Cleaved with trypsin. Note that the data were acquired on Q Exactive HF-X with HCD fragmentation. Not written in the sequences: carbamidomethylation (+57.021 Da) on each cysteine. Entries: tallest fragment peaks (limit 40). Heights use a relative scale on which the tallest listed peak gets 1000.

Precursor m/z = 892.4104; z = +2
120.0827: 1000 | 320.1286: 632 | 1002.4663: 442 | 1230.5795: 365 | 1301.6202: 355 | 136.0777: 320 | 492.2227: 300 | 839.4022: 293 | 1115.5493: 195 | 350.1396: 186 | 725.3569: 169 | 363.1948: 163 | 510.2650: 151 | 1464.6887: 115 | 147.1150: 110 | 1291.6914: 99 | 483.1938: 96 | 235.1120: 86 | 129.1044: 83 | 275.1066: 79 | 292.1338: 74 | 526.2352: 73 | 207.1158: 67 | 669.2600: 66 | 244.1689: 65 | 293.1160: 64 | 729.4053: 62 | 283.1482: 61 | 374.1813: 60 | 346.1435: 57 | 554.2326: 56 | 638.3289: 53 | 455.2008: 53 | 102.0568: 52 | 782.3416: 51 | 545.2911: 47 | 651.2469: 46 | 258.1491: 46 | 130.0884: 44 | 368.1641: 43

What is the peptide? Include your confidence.
DGFYADLYNSQFSEK (almost certain)

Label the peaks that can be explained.
imm(E) at 102.0568; imm(F) at 120.0827; y1-H2O at 129.1044; y1-NH3 at 130.0884; imm(Y) at 136.0777; y1 at 147.1150; internal YA-CO at 207.1158; internal YA at 235.1120; y2-H2O at 258.1491; a3 at 292.1338; b3 at 320.1286; internal YAD at 350.1396; y3 at 363.1948; internal GFY at 368.1641; a4 at 455.2008; b4 at 483.1938; y4 at 510.2650; a5 at 526.2352; b5 at 554.2326; y5 at 638.3289; b6-H2O at 651.2469; b6 at 669.2600; y6 at 725.3569; b7 at 782.3416; y7 at 839.4022; y8 at 1002.4663; y9 at 1115.5493; y10 at 1230.5795; y11 at 1301.6202; y12 at 1464.6887

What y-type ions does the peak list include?
y1, y3, y4, y5, y6, y7, y8, y9, y10, y11 and y12.

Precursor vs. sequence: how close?
m/z (calc) = 892.3941; error = +18.2 ppm.

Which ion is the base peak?
m/z 120.0827 is due to imm(F), that is, the immonium ion of phenylalanine.

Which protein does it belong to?
ABC transporter ATP-binding protein/permease (MX635_03200, A0AAW8RCQ7, Carnobacterium divergens), residues 614 to 628; it is shared, with other genes numbering 1.